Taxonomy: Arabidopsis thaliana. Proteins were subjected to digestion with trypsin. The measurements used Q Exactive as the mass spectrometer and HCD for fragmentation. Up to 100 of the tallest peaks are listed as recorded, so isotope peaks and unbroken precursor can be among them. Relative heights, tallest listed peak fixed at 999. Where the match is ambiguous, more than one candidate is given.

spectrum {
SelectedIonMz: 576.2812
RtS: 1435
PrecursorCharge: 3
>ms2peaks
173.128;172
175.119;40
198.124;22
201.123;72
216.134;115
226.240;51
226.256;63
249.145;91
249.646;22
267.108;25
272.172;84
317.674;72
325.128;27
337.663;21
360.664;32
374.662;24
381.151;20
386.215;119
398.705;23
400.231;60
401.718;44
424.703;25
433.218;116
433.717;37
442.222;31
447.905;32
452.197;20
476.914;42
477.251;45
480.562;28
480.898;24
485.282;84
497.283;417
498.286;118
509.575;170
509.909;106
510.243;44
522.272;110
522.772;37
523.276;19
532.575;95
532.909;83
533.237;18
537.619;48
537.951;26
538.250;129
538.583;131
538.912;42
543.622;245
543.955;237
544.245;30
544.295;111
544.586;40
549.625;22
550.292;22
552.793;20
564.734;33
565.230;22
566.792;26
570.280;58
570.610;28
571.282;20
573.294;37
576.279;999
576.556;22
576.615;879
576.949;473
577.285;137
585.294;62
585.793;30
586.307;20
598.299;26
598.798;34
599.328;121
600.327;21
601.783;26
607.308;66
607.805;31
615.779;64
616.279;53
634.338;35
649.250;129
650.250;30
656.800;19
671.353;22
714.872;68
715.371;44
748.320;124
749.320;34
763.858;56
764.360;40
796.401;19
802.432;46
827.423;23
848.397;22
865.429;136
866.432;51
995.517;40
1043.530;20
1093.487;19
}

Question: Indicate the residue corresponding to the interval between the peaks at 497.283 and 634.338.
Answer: It works out to 137.055, which fits histidine (H) (residue mass 137.059).

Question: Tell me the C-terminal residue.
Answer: Arginine (R)

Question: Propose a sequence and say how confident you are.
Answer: TVSKS[Phospho]TPGSPAHPPGAR
Probability: 0.85
Could also be: TVSKST[Phospho]PGSPAHPPGAR, probability 0.15
Positional isomers that this scan does not fully resolve.

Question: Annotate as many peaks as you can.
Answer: 175.119: y1 +R; 400.231: y4 +PGA; 497.283: y5 +P; 249.145: y5²⁺; 634.338: y6 +H; 317.674: y6²⁺; 802.432: y8 +PA; 401.718: y8²⁺; 1043.530: y11 +PGS; 522.272: y11²⁺; 480.562: y14³⁺ +KS[Phospho]T; 763.858: y15²⁺ +S; 509.575: y15³⁺; 201.123: b2 +TV; 1093.487: b11; 615.779: b12²⁺ +H; 607.308: y13-H3PO4²⁺; 671.353: y14-H3PO4²⁺; 714.872: y15-H3PO4²⁺; 827.423: b9-H3PO4; 995.517: b11-H3PO4; 538.250: b11-H2O²⁺; 566.792: b12-H3PO4²⁺; 173.128: a2; 543.622: prec-H3PO4³⁺; 570.280: prec-H2O³⁺; 576.279: prec³⁺; 198.124: int SK-H2O; 216.134: int SK; 249.646: y5²⁺ isotope; 480.898: y14³⁺ isotope; 498.286: y5 isotope; 509.909: y15³⁺ isotope; 510.243: y15³⁺ 2nd isotope; 522.772: y11²⁺ isotope; 523.276: y11²⁺ 2nd isotope; 543.955: prec-H3PO4³⁺ isotope; 570.610: prec-H2O³⁺ isotope; 576.615: prec³⁺ isotope; 576.949: prec³⁺ 2nd isotope; 577.285: prec³⁺ 3rd isotope; 607.805: y13-H3PO4²⁺ isotope; 616.279: b12²⁺ isotope; 715.371: y15-H3PO4²⁺ isotope; 764.360: y15²⁺ isotope